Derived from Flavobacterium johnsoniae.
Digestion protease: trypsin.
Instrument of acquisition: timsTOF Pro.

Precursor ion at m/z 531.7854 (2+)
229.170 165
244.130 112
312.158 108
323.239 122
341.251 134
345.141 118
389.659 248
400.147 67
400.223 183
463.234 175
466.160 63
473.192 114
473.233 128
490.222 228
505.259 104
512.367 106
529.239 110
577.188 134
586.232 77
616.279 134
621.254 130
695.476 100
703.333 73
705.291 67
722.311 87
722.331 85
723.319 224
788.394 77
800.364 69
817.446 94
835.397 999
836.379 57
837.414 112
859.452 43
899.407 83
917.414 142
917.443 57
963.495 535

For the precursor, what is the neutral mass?
A neutral mass of 1061.556 Da follows from (m/z − 1.00728) × 2.

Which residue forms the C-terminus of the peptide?
K = lysine.

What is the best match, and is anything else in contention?
#1 VKLTMGDGNK: 99%

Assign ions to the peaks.
490.22 = y5, 621.25 = y6, 722.31 = y7, 835.40 = y8, 963.50 = y9, 341.25 = b3, 244.13 = y2-NH3, 473.19 = y5-NH3, 705.29 = y7-NH3, 473.23 = y9-H2O++, 323.24 = b3-H2O, 899.41 = b9-NH3

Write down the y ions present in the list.
y5, y6, y7, y8 and y9.

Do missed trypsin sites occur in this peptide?
1, namely after K2.

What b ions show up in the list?
b3.

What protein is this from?
Uncharacterized protein (SAMN05444388_102622, A0A1M5JNG4), residues 190 to 199 (other genes whose proteins hold it: 1).